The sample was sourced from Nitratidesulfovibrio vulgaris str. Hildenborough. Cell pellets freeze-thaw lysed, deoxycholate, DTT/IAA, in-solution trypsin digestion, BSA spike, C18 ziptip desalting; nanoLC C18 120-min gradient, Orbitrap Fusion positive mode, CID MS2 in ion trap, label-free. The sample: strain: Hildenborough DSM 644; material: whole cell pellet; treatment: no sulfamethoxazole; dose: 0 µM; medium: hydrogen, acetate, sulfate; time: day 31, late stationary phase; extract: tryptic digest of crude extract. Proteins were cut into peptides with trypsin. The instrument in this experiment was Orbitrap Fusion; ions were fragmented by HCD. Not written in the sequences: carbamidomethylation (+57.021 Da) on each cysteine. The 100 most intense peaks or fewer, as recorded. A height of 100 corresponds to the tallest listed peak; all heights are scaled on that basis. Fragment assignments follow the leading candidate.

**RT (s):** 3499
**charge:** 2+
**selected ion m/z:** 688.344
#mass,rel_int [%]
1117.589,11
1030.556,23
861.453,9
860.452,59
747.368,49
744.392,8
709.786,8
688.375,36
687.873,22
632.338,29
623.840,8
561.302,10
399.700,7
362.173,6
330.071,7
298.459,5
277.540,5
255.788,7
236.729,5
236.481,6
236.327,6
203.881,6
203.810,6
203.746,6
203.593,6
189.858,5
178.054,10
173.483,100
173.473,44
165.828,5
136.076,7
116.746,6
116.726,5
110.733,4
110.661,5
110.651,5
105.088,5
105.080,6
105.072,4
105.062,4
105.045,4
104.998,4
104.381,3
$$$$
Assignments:
561.30 → y5
632.34 → y6
747.37 → y7
860.45 → y8
861.45 → y8 13C
1030.56 → y10
1117.59 → y11
Top candidate: GSGGSGLLDAGDTLR
Reliability: fairly high, 90%
Mods: none | Calculated monoisotopic mass: 1374.6739 Da | Bond coverage: 6 of 14 | Order not shown by the fragments: G1-G4, G6-L7, G11-R15